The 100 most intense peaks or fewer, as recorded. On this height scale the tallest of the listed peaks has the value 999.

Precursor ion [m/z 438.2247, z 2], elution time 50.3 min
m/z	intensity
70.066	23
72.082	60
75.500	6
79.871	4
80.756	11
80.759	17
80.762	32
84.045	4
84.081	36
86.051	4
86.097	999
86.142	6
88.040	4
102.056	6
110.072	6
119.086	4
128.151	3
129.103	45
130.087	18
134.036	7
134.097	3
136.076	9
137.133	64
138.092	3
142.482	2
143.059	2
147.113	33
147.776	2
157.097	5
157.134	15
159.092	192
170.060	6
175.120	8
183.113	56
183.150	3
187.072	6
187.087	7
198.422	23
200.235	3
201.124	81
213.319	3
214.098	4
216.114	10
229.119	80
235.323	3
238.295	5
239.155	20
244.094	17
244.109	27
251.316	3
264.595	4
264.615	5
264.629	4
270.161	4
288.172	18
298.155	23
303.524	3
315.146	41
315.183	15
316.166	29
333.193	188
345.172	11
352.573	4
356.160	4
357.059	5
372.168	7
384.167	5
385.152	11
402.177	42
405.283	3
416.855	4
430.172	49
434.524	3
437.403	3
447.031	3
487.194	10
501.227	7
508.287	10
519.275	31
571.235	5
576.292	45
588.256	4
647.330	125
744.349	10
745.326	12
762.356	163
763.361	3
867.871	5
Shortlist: {"IDAGWWK": "very high, 99%"}
Mods: none; Molecular formula: C43H58N10O10; Calculated mass: 874.4337 Da; Mass error: +1.3 ppm; Matched intensity: 78%; Cleavages seen: 6 of 6; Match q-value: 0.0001; Source protein: Putative cortactin (A0A3Q0KVC0); Protein's organism: Schistosoma mansoni; Measured neutral mass: 874.435 Da
Assignments:
84.081 → imm(K-NH3)
86.097 → imm(L/I)
88.040 → imm(D)
129.103 → y1-H2O
130.087 → y1-NH3
147.113 → y1
159.092 → imm(W)
187.072 → int DA
201.124 → a2
216.114 → int GW-CO
229.119 → b2
244.094 → int DAG
244.109 → int GW
315.146 → int AGW
315.183 → y2-H2O
316.166 → y2-NH3
333.193 → y2
430.172 → int DAGW
501.227 → int AGWW
519.275 → y3
576.292 → y4
647.330 → y5
744.349 → y6-H2O
745.326 → y6-NH3
762.356 → y6
763.361 → y6 M+1

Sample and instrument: Organism: Schistosoma mansoni. Sample conditions: material: esophageal fragment; time: adult, 45 days after mouse infection. Proteins were cut into peptides with trypsin.